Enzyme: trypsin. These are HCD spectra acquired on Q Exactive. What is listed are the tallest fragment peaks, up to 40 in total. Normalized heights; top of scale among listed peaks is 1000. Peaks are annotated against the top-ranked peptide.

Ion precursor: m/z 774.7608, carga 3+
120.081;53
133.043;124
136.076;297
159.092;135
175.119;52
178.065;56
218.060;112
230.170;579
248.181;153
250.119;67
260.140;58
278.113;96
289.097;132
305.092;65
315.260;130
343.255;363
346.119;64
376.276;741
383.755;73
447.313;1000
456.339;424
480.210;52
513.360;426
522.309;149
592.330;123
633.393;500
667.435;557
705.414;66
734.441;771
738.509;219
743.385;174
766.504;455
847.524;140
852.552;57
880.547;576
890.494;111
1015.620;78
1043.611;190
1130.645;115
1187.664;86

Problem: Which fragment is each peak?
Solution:
376.276	y1+
447.313	y2+
633.393	y3+
734.441	y4+
847.524	y5+
343.255	b1+
456.339	b2+
513.360	b3+
667.435	b5+
766.504	b6+
880.547	b7+
1043.611	b8+
1130.645	b9+
1187.664	b10+
315.260	a1+
738.509	a6+
852.552	a7+
1015.620	a8+
218.060	internal-GC[Carbamidomethyl]
250.119	internal-NY-CO
278.113	internal-NY
289.097	internal-C[Carbamidomethyl]Q
305.092	internal-SGC[Carbamidomethyl]
346.119	internal-GC[Carbamidomethyl]Q
133.043	imm. C(cam)
136.076	imm. Y
159.092	imm. W
230.170	intact tag

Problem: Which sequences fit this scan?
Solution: [TMT6plex]-LLGPGVNYSGC[Carbamidomethyl]QITWAK[TMT6plex], very strong

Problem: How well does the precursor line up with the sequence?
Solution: The mass error is -0.1 ppm, as the calculated m/z is 774.7609.